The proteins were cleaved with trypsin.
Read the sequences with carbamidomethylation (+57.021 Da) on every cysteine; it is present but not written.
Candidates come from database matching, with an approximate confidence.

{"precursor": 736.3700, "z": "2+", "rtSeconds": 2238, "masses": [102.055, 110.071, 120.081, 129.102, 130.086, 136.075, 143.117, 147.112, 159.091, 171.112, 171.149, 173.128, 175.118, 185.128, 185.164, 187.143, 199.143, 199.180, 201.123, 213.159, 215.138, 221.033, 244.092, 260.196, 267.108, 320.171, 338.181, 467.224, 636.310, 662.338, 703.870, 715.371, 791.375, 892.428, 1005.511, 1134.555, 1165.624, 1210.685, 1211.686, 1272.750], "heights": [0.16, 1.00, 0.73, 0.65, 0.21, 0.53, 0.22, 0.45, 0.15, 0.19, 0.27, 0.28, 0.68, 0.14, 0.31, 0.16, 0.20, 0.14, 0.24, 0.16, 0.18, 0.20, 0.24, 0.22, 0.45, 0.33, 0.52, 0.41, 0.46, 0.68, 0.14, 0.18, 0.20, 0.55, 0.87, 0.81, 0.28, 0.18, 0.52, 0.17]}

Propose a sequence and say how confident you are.
SIHELTEPFWGR [0.99]

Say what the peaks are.
immonium H (110.07); y8 (1005.51); y9 (1134.56); immonium F (120.08); y1 (175.12); y5 (662.34); y7 (892.43); b3 (338.18); y10²⁺ (636.31); internal HE (267.11); b4 (467.22); b3-H2O (320.17); a2 (173.13); b2 (201.12); y6 (791.38); internal LT (215.14); immonium E (102.06); internal LT-CO (187.14); immonium W (159.09)

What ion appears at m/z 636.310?
The peak at m/z 636.310 is the ion y10²⁺, which here means the last 10 residues (HELTEPFWGR), charge 2+.